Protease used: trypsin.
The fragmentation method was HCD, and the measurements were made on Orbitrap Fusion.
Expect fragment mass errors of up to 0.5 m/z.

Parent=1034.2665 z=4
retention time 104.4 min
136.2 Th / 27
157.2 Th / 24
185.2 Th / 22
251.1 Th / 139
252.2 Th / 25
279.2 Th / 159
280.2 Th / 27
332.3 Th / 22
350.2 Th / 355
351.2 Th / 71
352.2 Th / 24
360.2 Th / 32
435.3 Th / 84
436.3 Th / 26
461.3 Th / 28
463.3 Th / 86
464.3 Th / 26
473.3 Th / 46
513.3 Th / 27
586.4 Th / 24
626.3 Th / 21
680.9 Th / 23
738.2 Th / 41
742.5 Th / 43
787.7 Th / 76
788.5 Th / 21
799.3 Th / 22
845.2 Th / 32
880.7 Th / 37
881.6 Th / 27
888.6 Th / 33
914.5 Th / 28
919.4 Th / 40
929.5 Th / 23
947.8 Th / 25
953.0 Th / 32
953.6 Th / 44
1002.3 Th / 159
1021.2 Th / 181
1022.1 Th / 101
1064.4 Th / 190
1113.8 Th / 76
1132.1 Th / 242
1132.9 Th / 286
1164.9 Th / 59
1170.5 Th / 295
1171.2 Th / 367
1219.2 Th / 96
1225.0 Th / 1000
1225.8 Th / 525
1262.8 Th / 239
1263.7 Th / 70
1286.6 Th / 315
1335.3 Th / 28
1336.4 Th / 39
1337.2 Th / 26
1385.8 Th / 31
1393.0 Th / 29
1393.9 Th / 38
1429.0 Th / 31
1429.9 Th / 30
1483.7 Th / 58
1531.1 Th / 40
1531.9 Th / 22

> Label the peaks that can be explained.
y4 461.3; y9 888.6; y13^2 680.9; y16^2 +VGG 787.7; y17^2 +D 845.2; y18^2 +A 880.7; y20^2 +GW 1002.3; y26^2 1336.4; y28^2 +AN 1429.0; y30^3 +GF 1021.2; y33^3 +GFE 1132.1; y34^3 +D 1170.5; y35^3 +Y 1225.0; b2 +MF 279.2; b3 +A 350.2; b4 +I 463.3; b5 +Y 626.3; y1-18 157.2; b3-18 332.3; a2 251.1; a4 435.3; Y immonium 136.2; b3 M+1 351.2; b4 M+1 464.3

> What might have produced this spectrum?
MFAIYDGFEGFANGQIKEIGWADVGGWTGQGGSILGTKR, strong

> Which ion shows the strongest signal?
The m/z 1225.0 peak is y35^3, meaning the last 35 residues (YDGFEGFANGQIKEIGWADVGGWTGQGGSILGTKR), charge 3+.

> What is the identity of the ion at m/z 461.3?
The peak at m/z 461.3 belongs to y4, i.e. the last 4 residues (GTKR), charge 1+.